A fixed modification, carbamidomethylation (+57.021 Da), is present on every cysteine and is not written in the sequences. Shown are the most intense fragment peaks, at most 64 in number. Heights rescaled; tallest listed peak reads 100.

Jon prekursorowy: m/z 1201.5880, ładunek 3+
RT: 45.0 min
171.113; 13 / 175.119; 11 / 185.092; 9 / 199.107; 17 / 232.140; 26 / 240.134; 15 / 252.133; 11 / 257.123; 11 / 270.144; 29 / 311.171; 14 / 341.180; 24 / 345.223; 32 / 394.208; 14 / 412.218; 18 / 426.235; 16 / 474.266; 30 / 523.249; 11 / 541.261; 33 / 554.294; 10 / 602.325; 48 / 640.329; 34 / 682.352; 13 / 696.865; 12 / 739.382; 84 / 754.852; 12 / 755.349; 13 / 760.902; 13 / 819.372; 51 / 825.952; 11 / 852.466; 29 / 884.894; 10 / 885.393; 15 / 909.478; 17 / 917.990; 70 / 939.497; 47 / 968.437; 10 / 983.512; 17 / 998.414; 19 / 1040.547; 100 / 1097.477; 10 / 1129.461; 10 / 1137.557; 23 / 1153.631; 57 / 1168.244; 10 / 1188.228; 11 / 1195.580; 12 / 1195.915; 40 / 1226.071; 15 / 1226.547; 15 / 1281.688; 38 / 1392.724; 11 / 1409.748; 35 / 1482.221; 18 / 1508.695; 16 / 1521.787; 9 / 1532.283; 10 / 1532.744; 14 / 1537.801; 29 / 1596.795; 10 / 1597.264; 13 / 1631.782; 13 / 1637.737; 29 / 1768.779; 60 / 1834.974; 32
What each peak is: 175.119 -> y1+ +R; 232.140 -> y2+ +G; 345.223 -> y3+ +L; 474.266 -> y4+ +E; 602.325 -> y5+ +Q; 739.382 -> y6+ +H; 852.466 -> y7+ +L; 939.497 -> y8+ +S; 1040.547 -> y9+ +T; 1153.631 -> y10+ +I; 1281.688 -> y11+ +Q; 1409.748 -> y12+ +Q; 1537.801 -> y13+ +Q; 825.952 -> y14++ +L; 1834.974 -> y16+ +PS; 917.990 -> y16++; 983.512 -> y17++ +M; 1508.695 -> b15+; 754.852 -> b15++; 1637.737 -> b16+ +E; 819.372 -> b16++; 1768.779 -> b17+ +M; 884.894 -> b17++; 1392.724 -> y12-NH3+; 696.865 -> y12-NH3++; 909.478 -> y16-NH3++; 1195.580 -> precursor-H2O+++; 1195.915 -> precursor-NH3+++; 171.113 -> int(LG); 185.092 -> int(PS); 240.134 -> int(PAA); 257.123 -> int(QQ); 311.171 -> int(PAAA); 426.235 -> int(PSLQ); 554.294 -> int(PSLQQ); 682.352 -> int(PSLQQQ); 755.349 -> b15++ isotope; 885.393 -> b17++ isotope
Ranking:
* (+42.01)-TPAAAEVPREDSNAGEMPSLQQQITSLHQELGR - 99%
Mods: acetylation on the N-terminus
Mass error: -0.3 ppm
Explained intensity: 72%
Order taken from the database: T1-G15, P18-S19

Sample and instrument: The sample was sourced from Homo sapiens. Fragmentation type: HCD.